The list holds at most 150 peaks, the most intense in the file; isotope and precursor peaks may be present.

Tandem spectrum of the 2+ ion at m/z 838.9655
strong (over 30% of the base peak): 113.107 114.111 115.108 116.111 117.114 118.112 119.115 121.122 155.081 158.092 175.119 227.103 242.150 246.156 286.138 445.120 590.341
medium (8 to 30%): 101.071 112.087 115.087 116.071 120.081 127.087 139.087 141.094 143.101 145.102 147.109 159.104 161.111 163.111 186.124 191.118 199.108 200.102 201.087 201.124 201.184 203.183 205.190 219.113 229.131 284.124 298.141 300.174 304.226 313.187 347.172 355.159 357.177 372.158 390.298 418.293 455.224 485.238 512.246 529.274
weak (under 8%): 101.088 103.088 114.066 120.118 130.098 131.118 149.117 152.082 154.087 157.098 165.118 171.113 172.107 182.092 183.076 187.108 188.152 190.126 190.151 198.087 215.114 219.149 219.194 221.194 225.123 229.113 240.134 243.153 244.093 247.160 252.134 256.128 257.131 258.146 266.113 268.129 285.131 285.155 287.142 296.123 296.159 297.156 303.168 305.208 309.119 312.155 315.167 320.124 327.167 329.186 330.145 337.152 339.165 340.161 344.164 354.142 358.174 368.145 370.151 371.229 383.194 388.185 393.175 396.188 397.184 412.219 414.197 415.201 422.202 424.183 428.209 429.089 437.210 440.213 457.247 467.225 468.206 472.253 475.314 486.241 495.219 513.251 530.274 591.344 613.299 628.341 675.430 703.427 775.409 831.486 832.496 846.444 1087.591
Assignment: [+304.2054]-IGDLQAFVGPEAR - 99%
Modifications: an iTRAQ 8-plex tag on the N-terminus
Calculated mass: 1675.9200 Da
Error: -2.1 ppm
Backbone bonds with an ion: 11 of 12
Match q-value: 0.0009
What each peak is:
175.119  y1
246.156  y2
472.253  y4
529.274  y5
628.341  y6
775.409  y7
846.444  y8
1087.591  y10
418.293  b1
475.314  b2
590.341  b3
703.427  b4
831.486  b5
158.092  y1-NH3
229.131  y2-NH3
358.174  y3-NH3
455.224  y4-NH3
512.246  y5-NH3
390.298  a1
675.430  a4
266.113  int(GPE-H2O)
284.124  int(GPE)
286.138  int(GDL)
298.141  int(PEA)
313.187  int(LQA)
347.172  int(QAF)
355.159  int(GPEA)
357.177  int(DLQ)
383.194  int(VGPE)
414.197  int(GDLQ)
428.209  int(DLQA)
101.071  Q immonium
112.087  R-NH3 immonium
305.208  whole tag
113.107  reporter
114.111  reporter
115.108  reporter
116.111  reporter
117.114  reporter
118.112  reporter
119.115  reporter
120.118  reporter
121.122  reporter
247.160  y2 iso1
285.131  int(GPE) iso1
287.142  int(GDL) iso1
415.201  int(GDLQ) iso1
513.251  y5-NH3 iso1
530.274  y5 iso1
591.344  b3 iso1
832.496  b5 iso1

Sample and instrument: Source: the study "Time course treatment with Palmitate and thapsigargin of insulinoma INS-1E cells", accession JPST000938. The specimen is from Rattus rattus. Experimental condition: material: INS-1E insulinoma cells; strain: INS-1E. The protease used was trypsin. The instrument was LTQ Orbitrap Velos, and the fragmentation method was HCD.